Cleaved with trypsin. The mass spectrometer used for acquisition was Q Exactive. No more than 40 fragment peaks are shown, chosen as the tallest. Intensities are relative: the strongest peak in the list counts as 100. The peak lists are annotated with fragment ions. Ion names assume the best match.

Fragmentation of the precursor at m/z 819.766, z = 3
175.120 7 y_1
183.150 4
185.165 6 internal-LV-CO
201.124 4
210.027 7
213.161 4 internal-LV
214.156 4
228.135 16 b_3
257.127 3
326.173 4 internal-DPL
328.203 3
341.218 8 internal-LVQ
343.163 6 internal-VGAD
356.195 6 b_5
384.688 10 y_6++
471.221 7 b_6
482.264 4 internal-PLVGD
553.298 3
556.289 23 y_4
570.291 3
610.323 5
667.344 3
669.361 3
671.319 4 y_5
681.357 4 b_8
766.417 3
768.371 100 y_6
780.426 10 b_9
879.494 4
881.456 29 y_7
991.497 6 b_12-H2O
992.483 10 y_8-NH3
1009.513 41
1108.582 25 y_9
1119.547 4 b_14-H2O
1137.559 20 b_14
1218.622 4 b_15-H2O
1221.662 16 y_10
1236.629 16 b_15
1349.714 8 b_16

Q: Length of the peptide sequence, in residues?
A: Residues: 25.

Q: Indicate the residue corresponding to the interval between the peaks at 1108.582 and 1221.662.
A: The observed gap, 113.080, agrees with the residue mass of leucine or isoleucine (L/I), 113.084.

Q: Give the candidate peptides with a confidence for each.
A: GAVGADPLVGDGAGVLVQIPDSFFR
Conf.: firm
Not ruled out: none

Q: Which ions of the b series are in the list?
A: b3, b5, b6, b8, b9, b14, b15 and b16.